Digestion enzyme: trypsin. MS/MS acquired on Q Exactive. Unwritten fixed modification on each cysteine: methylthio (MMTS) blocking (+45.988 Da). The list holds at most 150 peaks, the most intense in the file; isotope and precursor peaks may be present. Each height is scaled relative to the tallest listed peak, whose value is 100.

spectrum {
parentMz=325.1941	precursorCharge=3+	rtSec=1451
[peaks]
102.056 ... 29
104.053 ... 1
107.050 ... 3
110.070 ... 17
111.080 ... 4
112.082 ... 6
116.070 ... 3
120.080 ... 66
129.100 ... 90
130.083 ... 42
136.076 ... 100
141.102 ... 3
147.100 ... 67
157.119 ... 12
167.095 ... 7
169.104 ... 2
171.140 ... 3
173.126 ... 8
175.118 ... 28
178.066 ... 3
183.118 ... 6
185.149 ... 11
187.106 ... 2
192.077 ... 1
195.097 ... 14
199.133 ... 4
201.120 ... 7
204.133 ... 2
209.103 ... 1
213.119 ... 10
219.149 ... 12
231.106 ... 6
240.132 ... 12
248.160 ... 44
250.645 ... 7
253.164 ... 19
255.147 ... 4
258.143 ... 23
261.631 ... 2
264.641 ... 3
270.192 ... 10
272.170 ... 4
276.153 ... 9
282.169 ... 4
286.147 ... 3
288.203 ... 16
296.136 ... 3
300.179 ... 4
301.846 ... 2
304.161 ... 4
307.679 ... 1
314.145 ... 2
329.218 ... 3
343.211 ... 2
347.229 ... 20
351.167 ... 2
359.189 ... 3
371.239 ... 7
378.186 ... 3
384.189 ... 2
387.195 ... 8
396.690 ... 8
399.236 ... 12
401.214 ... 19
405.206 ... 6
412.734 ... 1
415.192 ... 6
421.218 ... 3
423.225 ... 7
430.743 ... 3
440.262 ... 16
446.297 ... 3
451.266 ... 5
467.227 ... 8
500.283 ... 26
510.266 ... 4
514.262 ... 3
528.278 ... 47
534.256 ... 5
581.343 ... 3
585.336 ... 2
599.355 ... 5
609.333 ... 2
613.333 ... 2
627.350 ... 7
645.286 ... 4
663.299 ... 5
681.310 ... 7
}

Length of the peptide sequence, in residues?
It has 8 residues.

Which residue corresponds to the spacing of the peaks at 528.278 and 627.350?
Gap 99.072: valine (V), residue mass 99.068.

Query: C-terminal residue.
K = lysine.

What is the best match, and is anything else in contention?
{"LREEVVTK": "99%"}

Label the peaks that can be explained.
102.056 immonium E, 116.070 y2-NH3++, 129.100 y1-H2O, 248.160 y2, 253.164 b2-NH3, 264.641 b4++, 270.192 b2, 329.218 y3-H2O, 347.229 y3, 371.239 a3, 399.236 b3, 430.743 y7++, 446.297 y4, 500.283 a4, 510.266 b4-H2O, 528.278 b4, 599.355 a5, 609.333 b5-H2O, 627.350 b5

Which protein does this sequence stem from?
IQ motif containing GTPase activating protein 2 (IQGAP2, A0A8V0Y7K9), residues 890 to 897.

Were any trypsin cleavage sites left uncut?
Missed cleavages: 1; C-terminal to R2.

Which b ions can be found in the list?
b2, b3, b4 and b5.